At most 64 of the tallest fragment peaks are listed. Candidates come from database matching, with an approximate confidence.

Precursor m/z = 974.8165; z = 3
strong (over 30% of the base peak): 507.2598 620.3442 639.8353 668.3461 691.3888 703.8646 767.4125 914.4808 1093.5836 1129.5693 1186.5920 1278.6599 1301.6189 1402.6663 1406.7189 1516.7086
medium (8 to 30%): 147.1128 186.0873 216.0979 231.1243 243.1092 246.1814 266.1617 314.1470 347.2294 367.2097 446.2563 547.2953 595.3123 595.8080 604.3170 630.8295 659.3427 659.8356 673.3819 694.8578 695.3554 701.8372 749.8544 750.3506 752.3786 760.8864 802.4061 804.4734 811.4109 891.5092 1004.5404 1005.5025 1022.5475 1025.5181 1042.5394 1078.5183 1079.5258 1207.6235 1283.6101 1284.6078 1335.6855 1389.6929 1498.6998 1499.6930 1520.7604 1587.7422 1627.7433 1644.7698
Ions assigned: {"147.1128": "y1 +K", "246.1814": "y2 +V", "347.2294": "y3 +T", "507.2598": "y4 +C[+57.0215]", "620.3442": "y5 +I", "767.4125": "y6 +F", "914.4808": "y7 +F", "1042.5394": "y8 +Q", "1129.5693": "y9 +S", "1186.5920": "y10 +G", "1301.6189": "y11 +N[+0.9840]", "1402.6663": "y12 +T", "701.8372": "y12 2+", "1516.7086": "y13 +N", "1587.7422": "y14 +A", "1644.7698": "y15 +G", "266.1617": "b2 +KH", "367.2097": "b3 +T", "691.3888": "b7", "804.4734": "b8 +L", "891.5092": "b9 +S", "446.2563": "b9 2+", "1022.5475": "b10 +M", "1093.5836": "b11 +A", "547.2953": "b11 2+", "1207.6235": "b12 +N", "604.3170": "b12 2+", "1278.6599": "b13 +A", "639.8353": "b13 2+", "1335.6855": "b14 +G", "668.3461": "b14 2+", "1406.7189": "b15 +A", "703.8646": "b15 2+", "1520.7604": "b16 +N", "760.8864": "b16 2+", "811.4109": "b17 2+ +T", "1078.5183": "b22 2+", "1025.5181": "y8-NH3", "1283.6101": "y11-H2O", "1498.6998": "y13-H2O", "1499.6930": "y13-NH3", "749.8544": "y13-H2O 2+", "750.3506": "y13-NH3 2+", "1627.7433": "y15-NH3", "673.3819": "b7-H2O", "1004.5404": "b10-H2O", "595.3123": "b12-H2O 2+", "595.8080": "b12-NH3 2+", "630.8295": "b13-H2O 2+", "659.3427": "b14-H2O 2+", "659.8356": "b14-NH3 2+", "1389.6929": "b15-NH3", "694.8578": "b15-H2O 2+", "695.3554": "b15-NH3 2+", "752.3786": "b16-NH3 2+", "802.4061": "b17-H2O 2+", "186.0873": "int(AN)", "216.0979": "int(NT)", "243.1092": "int(NAG)", "314.1470": "int(ANAG)", "1284.6078": "y11-H2O M+1"}
Candidates:
1. KHTGPGILSMANAGANTN[+0.9840]GSQFFIC[+57.0215]TVK (99%)
Modified residues: deamidation on N18 and carbamidomethylation on C25 | Formula: C126H200N36O40S2 | Monoisotopic mass: 2921.4164 Da | Precursor mass error: +3.9 ppm | Bond coverage: 23 of 27

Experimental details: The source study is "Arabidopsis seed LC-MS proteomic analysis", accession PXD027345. The sample was obtained from Arabidopsis thaliana. The sample was digested using trypsin. Measured on Q Exactive HF (HCD).